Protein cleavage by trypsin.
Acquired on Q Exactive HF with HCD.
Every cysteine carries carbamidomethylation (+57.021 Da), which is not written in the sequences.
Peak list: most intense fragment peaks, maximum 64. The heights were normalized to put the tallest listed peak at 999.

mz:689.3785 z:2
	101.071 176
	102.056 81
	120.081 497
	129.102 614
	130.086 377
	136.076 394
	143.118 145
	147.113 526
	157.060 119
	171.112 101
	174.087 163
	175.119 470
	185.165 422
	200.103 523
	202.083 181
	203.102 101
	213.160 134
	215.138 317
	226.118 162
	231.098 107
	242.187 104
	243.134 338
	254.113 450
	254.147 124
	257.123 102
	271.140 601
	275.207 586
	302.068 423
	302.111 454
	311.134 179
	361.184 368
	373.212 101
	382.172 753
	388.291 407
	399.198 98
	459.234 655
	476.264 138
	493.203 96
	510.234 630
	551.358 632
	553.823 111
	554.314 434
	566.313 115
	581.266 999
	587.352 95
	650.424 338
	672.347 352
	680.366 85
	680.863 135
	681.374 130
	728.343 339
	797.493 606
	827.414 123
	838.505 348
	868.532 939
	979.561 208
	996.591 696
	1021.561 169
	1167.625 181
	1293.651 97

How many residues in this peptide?
It contains 12 residues.

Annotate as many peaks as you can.
y1+ +K (147.113); y2+ +K (275.207); y3+ +L (388.291); y4+ +Y (551.358); y5+ +V (650.424); y6+ +F (797.493); y7+ +A (868.532); y8+ +Q (996.591); b3+ +[-17.0265]-QAA (254.113); b4+ +Q (382.172); b5+ +Q (510.234); b6+ +A (581.266); b7+ +F (728.343); b8+ +V (827.414); y1-H2O+ (129.102); y1-NH3+ (130.086); y8-NH3+ (979.561); y9-NH3++ (554.314); b5-NH3+ (493.203); a3+ (226.118); precursor-H2O++ (680.366); precursor-NH3++ (680.863); internal-AQ (200.103); internal-LK (242.187); internal-QQ (257.123); internal-AAQ (271.140); internal-AAQQ (399.198); immonium Q (101.071); immonium F (120.081); immonium Y (136.076)

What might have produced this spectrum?
#1 [-17.0265]-QAAQQAFVYLKK: firm

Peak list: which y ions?
y1, y2, y3, y4, y5, y6, y7 and y8.

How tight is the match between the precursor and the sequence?
Error -2.0 ppm vs. calculated m/z 689.3799.

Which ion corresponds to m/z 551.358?
The m/z 551.358 peak is y4+, meaning the last 4 residues (YLKK), charge 1+.

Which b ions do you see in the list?
b3, b4, b5, b6, b7 and b8.